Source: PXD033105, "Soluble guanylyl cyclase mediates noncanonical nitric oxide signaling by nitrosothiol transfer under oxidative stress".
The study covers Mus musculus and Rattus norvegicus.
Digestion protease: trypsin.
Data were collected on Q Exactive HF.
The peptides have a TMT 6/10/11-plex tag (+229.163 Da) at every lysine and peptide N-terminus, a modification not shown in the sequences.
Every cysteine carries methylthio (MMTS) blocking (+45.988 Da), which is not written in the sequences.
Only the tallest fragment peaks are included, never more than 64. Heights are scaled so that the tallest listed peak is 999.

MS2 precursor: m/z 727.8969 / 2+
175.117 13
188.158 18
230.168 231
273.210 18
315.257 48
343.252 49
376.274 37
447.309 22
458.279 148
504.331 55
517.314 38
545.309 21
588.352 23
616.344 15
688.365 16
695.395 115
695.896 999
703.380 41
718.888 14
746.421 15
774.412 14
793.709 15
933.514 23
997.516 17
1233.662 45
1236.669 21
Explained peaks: 376.274 (y1), 447.309 (y2), 997.516 (y8), 343.252 (b1), 458.279 (b2), 545.309 (b3), 616.344 (b4), 703.380 (b5), 774.412 (b6), 933.514 (y8-CH4SO), 315.257 (a1), 517.314 (a3), 588.352 (a4), 746.421 (a6), 695.896 (precursor-CH4SO++), 718.888 (precursor-H2O++), 230.168 (tag ion)
Top candidate: LDSASASM[+15.9949]AK
Estimated confidence: 0.99
Formula: C55[13C]8H109N13[15N]2O21S; Calculated monoisotopic mass: 1453.7852 Da; Precursor mass error: -4.1 ppm; Matched intensity: 85%; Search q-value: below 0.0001; From protein: Long-chain specific acyl-CoA dehydrogenase, mitochondrial (Acadl, P15650); Species: Rattus norvegicus; Precursor neutral mass: 1453.779 Da; Residues the ladder does not order: S7-M8